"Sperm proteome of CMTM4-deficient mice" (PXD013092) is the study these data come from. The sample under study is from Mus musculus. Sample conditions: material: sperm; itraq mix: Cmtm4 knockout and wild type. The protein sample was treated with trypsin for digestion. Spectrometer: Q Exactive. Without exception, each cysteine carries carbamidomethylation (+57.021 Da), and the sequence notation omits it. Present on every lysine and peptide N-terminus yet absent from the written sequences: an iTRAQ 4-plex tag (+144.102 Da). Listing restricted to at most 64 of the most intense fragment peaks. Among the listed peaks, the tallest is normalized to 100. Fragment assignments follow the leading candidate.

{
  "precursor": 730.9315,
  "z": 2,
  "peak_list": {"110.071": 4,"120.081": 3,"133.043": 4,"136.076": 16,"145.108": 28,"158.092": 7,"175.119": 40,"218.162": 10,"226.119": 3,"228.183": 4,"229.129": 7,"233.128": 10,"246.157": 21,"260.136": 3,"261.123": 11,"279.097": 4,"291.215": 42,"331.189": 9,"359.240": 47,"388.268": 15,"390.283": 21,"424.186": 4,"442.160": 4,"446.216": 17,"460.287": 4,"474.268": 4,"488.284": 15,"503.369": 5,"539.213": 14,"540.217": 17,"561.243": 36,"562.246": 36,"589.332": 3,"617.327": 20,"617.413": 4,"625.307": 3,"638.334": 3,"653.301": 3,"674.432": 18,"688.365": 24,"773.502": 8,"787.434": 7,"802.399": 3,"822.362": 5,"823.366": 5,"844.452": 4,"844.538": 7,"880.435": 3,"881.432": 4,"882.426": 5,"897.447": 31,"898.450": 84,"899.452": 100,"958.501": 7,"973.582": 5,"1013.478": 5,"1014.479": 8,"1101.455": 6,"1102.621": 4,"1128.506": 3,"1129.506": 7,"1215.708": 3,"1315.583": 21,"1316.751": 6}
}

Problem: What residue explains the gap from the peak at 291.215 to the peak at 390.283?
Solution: The distance between the peaks is 99.068, which fits the residue mass of valine (V), 99.068.

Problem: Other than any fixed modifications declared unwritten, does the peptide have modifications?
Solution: Negative.

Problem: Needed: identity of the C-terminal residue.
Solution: Lysine (K).

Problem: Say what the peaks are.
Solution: 145.108 cleaved tag, 218.162 a1, 246.157 b1, 291.215 y1, 359.240 b2, 390.283 y2, 460.287 a3, 488.284 b3, 503.369 y3, 589.332 a4, 617.327 b4, 617.413 y4, 674.432 y5, 688.365 b5, 773.502 y6, 787.434 b6, 844.452 b7, 844.538 y7, 958.501 b8, 973.582 y8, 1102.621 y9, 1215.708 y10

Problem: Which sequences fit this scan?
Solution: TLEEAVGNIVK
Confidence: 0.99
Runners-up: -